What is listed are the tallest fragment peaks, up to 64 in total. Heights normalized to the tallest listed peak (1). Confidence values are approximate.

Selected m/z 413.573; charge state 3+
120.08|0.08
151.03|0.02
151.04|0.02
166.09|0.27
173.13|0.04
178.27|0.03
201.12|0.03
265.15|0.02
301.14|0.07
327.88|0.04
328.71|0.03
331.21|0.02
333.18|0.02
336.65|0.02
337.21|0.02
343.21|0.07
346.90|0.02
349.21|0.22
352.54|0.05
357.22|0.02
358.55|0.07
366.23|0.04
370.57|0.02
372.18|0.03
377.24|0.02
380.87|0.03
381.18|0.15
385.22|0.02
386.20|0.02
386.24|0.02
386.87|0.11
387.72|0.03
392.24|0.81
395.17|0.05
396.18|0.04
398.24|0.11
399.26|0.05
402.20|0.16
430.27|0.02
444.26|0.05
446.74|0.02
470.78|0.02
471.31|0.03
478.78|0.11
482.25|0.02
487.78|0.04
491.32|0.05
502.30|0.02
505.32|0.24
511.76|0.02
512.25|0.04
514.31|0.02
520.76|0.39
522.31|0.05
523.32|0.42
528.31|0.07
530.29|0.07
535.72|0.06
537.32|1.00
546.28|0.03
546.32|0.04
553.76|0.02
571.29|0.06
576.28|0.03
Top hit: RVSKM[Oxidation]RLSVF
Reliability: confident
Molecular formula: C54H95N17O14S
Explained intensity: 44%
Cleavages seen: 6 of 9
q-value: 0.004
Protein: E3 ubiquitin-protein ligase RNF213 (RNF213, Q63HN8)
Location: 3580-3589
Observed mass: 1237.697 Da
Fragment assignments:
120.08 → b2-17^2
166.09 → y1
265.15 → y2
343.21 → b3
387.72 → b6^2
392.24 → precursor-64^3
444.26 → b7^2
471.31 → b4
478.78 → b8-18^2
487.78 → b8^2
528.31 → b9-18^2
537.32 → b9^2

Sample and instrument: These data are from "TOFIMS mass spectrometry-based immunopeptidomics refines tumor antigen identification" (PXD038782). Biological source: Homo sapiens. There was no protease digestion in this experiment. Fragmentation was carried out by CID.